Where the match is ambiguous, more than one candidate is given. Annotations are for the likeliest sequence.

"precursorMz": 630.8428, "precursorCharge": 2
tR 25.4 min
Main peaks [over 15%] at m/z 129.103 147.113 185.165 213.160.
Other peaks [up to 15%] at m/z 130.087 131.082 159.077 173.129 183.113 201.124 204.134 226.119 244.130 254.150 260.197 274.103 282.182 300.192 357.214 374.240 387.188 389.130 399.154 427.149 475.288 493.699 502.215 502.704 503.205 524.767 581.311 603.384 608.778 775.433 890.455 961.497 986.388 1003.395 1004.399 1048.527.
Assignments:
129.103  y1-H2O+
130.087  y1-NH3+
131.082  internal SA-CO
147.113  y1+
159.077  internal SA
173.129  internal LS-CO
183.113  internal LS-H2O
185.165  a2+
201.124  internal LS
213.160  b2+
260.197  y2+
274.103  internal SAD
282.182  b3-H2O+
300.192  b3+
357.214  y3-NH3+
374.240  y3+
387.188  internal LSAD
475.288  y4+
524.767  y9++
581.311  y10++
603.384  y5+
775.433  y6+
890.455  y7+
961.497  y8+
1048.527  y9+
Leading candidate: VLSADD[+57.0215]KTNIK (70%)
Observed mass: 1259.671 Da

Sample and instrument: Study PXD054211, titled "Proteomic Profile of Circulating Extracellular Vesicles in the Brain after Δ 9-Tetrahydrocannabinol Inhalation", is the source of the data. The sample comes from Rattus norvegicus. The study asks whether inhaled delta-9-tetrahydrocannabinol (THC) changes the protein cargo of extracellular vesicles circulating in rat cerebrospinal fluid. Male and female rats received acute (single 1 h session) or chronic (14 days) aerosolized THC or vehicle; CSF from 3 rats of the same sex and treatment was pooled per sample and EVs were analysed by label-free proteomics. CSF EVs isolated by size-exclusion columns, lysed in RIPA, chloroform/methanol precipitated, reduced, alkylated, trypsin digested, C18 desalted; nanoLC-MS/MS on Q Exactive HF-X with HCD, label-free quantitation, triplicate injections. Sample conditions: strain: Wistar; material: cerebrospinal fluid extracellular vesicles; extract: size-exclusion EV isolation, RIPA lysis, tryptic digest. Digestion was done with trypsin. MS/MS acquired on Q Exactive HF-X.